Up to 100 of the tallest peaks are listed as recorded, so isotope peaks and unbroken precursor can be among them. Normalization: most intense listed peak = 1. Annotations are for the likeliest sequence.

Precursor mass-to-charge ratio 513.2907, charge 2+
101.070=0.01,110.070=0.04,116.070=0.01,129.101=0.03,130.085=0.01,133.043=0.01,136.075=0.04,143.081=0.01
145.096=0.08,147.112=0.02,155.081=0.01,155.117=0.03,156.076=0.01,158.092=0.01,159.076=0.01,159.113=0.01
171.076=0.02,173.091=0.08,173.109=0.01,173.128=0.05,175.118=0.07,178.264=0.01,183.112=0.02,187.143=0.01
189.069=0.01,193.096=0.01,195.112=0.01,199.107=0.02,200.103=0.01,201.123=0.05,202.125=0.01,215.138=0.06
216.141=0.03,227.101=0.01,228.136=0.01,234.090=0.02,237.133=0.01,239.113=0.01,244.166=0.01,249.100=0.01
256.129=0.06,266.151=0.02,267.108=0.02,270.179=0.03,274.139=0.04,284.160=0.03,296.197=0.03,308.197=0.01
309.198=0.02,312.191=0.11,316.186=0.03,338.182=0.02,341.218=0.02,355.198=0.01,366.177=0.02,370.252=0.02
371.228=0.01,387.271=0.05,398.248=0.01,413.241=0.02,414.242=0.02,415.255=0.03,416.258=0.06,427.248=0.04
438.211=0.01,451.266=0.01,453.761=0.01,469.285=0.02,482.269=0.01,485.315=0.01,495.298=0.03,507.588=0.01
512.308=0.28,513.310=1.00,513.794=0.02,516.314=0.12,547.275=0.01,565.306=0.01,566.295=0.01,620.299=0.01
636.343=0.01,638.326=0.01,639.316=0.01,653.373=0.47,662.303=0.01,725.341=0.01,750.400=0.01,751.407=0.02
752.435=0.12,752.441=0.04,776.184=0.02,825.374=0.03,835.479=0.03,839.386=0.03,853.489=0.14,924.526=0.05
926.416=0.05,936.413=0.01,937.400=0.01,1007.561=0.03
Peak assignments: 175.118 -> y1 +R, 387.271 -> y3 +VI, 516.314 -> y4 +E, 653.373 -> y5 +H, 752.441 -> y6 +V, 853.489 -> y7 +T, 427.248 -> y7++, 924.526 -> y8 +A, 173.091 -> b2 +TA, 274.139 -> b3 +T, 639.316 -> b6 +VHE, 158.092 -> y1-NH3, 636.343 -> y5-NH3, 835.479 -> y7-H2O, 453.761 -> y8-H2O++, 155.081 -> b2-H2O, 256.129 -> b3-H2O, 355.198 -> b4-H2O, 145.096 -> a2, 173.128 -> TV-CO internal, 183.112 -> TV-H2O internal, 201.123 -> TV internal, 237.133 -> VH internal, 239.113 -> HE-CO internal, 249.100 -> HE-H2O internal, 267.108 -> HE internal, 338.182 -> TVH internal, 366.177 -> VHE internal, 110.070 -> imm. H, 202.125 -> TV internal iso1
Potential peptides:
  TATVHEVIR (confidence 99%)
Modifications: none | Monoisotopic mass: 1024.5665 Da | Precursor error: +0.3 ppm | Share of listed intensity explained: 37% | Bonds covered: 7 of 8 | Source protein: Origin recognition complex subunit 1 (Orc1, Q9Z1N2) | Protein positions: 520-528 | Stretches of unproven order: V7-I8

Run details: The sample was taken from Mus musculus. Sample details: strain: EGFP-SSC cell line; material: spermatogonial stem cell lysate; treatment: H3S10ph peptide bait; time: 48 h differentiation co-culture; extract: biotin-streptavidin peptide pull-down, on-bead digest. Digest: trypsin. Source instrument: Orbitrap Fusion Lumos. Charge deconvolution was applied to those fragments whose charge was readable.